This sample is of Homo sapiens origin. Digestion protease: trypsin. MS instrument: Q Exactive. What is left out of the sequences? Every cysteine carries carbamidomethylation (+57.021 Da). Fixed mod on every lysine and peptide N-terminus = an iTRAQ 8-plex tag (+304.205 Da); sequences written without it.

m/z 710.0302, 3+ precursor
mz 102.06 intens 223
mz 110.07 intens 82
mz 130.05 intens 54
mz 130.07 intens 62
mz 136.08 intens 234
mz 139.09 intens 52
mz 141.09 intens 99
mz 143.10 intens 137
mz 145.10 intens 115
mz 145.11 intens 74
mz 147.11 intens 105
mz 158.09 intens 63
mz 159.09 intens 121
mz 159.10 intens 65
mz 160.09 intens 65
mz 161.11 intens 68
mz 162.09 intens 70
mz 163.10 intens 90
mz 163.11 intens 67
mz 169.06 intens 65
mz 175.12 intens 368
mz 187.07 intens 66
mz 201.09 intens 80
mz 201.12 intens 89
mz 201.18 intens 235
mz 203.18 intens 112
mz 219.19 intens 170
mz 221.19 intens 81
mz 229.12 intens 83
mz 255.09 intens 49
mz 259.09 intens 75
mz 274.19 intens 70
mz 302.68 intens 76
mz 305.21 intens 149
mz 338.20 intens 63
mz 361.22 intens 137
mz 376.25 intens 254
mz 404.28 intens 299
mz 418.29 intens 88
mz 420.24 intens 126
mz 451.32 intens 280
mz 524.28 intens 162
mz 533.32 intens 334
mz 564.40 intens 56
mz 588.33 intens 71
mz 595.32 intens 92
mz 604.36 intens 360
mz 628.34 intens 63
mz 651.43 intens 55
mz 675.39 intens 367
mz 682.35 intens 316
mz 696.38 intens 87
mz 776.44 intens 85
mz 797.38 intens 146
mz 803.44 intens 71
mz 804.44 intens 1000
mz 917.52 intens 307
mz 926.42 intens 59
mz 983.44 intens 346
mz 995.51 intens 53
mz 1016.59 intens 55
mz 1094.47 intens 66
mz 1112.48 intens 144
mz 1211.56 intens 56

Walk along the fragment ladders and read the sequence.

The uncharged mass of the precursor at m/z 710.0302 (3+) is 2127.069 Da.

y ladder as read from the C-terminus, with water plus a proton (19.018) as the base:
y1 175.12: +156.10 = R
y2 274.19: +99.07 = V
y3 361.22: +87.03 = S
y4 524.28: +163.06 = Y
y5 595.32: +71.04 = A
y6 682.35: +87.03 = S
y7 797.38: +115.03 = D
y8 926.42: +129.04 = E
y9 983.44: +57.02 = G
y10 1112.48: +129.04 = E
y11 1211.56: +99.08 = V
Last y ion to MH+: 916.52 = a gap (residues unknown)

We read the b series from the N-terminus, starting from a proton (1.007):
b1 404.28: +403.27 = V with the terminal +304.21
b2 533.32: +129.04 = E
b3 604.36: +71.04 = A
b4 675.39: +71.03 = A
b5 804.44: +129.05 = E
b6 917.52: +113.08 = L/I
b7 1016.59: +99.07 = V

Result: VEAAEIVEGEDSAYSVR, 2127.064 Da (calculated). Note that the steps do not separate L from I.

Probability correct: 0.99
Fragment annotation: 175.12 [y1] | 274.19 [y2] | 361.22 [y3] | 524.28 [y4] | 595.32 [y5] | 682.35 [y6] | 797.38 [y7] | 926.42 [y8] | 983.44 [y9] | 1112.48 [y10] | 1211.56 [y11] | 404.28 [b1] | 533.32 [b2] | 604.36 [b3] | 675.39 [b4] | 804.44 [b5] | 917.52 [b6] | 1016.59 [b7] | 158.09 [y1-NH3] | 1094.47 [y10-H2O] | 776.44 [a5] | 169.06 [internal-EG-H2O] | 187.07 [internal-EG] | 201.09 [internal-EA] | 201.12 [internal-VE-CO] | 229.12 [internal-VE] | 102.06 [imm. E] | 136.08 [imm. Y]